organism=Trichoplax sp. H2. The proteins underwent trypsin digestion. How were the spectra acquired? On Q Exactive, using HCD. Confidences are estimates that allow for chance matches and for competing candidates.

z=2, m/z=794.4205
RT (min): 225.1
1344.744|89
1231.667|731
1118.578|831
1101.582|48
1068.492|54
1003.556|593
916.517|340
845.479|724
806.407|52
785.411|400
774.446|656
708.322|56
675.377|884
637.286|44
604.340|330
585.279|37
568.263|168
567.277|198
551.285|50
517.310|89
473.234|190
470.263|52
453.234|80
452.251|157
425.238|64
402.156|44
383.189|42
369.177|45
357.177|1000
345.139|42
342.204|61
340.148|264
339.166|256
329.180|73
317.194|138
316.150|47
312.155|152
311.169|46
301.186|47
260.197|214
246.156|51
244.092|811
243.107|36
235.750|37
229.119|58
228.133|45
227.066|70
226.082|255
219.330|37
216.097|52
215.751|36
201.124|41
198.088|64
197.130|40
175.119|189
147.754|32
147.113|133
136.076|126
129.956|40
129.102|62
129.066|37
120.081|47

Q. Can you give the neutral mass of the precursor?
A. Subtract 1.00728 from the m/z and multiply the result by 2: 1586.826 Da.

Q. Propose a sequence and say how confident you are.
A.
  QDILDSAAVASTVAAR - very strong, 99%

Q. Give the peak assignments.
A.
357.177  b_3
675.377  y_7
1118.578  y_12
244.092  b_2
1231.667  y_13
845.479  y_9
774.446  y_8
1003.556  y_11
785.411  p-H2O++
916.517  y_10
604.340  y_6
340.148  b_3-NH3
339.166  b_3-H2O
226.082  b_2-H2O
567.277  b_5-H2O
175.119  y_1
568.263  b_5-NH3
452.251  b_4-H2O
317.194  y_3
1344.744  y_14
517.310  y_5
453.234  b_4-NH3
329.180  a_3
227.066  b_2-NH3
342.204  int. DIL
229.119  int. DI
470.263  b_4
216.097  a_2
246.156  y_2
551.285  y_12-NH3++
316.150  int. LDS
345.139  int. DSAA
201.124  int. TV
585.279  b_5

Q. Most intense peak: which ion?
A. m/z 357.177 is labelled b_3, which refers to the first 3 residues (QDI), charge 1+.

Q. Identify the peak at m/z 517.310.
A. The ion y_5 gives the peak at m/z 517.310; it corresponds to the last 5 residues (TVAAR), charge 1+.